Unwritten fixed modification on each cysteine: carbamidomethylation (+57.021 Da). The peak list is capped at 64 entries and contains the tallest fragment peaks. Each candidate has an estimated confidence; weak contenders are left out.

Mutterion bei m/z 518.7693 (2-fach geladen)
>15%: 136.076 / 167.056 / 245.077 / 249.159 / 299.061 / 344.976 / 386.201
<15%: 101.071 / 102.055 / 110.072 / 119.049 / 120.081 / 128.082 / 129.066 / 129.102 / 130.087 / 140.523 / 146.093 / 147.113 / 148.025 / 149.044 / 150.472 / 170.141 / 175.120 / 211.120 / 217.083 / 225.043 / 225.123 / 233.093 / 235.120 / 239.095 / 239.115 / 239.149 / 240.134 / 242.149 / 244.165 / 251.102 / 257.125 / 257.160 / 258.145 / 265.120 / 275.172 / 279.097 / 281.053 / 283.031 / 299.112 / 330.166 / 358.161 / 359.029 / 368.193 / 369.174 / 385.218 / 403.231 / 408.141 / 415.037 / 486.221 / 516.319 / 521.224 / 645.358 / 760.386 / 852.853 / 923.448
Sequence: IYDEIQQK (99%)
Modified residues: none
Calculated mass: 1035.5237 Da
Mass error: +0.4 ppm
Bonds covered: 7 of 7
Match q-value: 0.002
Neutral mass: 1035.524 Da
Stretches of unproven order: none
Matched peaks:
136.076: imm. Y
249.159: a2
245.077: int(DE)
386.201: y3-NH3
385.218: y3-H2O
760.386: y6
258.145: y2-NH3
408.141: int(YDE)
129.102: y1-H2O
279.097: int(YD)
242.149: int(IQ)
257.160: y2-H2O
358.161: int(DEI)
257.125: int(QQ)
275.172: y2
923.448: y7
130.087: y1-NH3
516.319: y4
101.071: imm. Q
147.113: y1
403.231: y3
645.358: y5
217.083: int(DE-CO)
251.102: int(YD-CO)
486.221: int(DEIQ)
102.055: imm. E
521.224: b4

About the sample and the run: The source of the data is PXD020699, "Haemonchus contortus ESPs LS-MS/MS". Organism(s): Haemonchus contortus. ESPs incubated with goat TGF-β1, co-IP with anti-TGF-β1 or control IgG on Protein A/G agarose; FASP trypsin digestion, C18 desalting; Easy nLC C18 60 min gradient, Q Exactive positive mode, top-20 HCD DDA. Sample conditions: material: excretory-secretory products. The enzyme used for digestion was trypsin. The mass spectrometer used was Q Exactive, with HCD as the fragmentation method.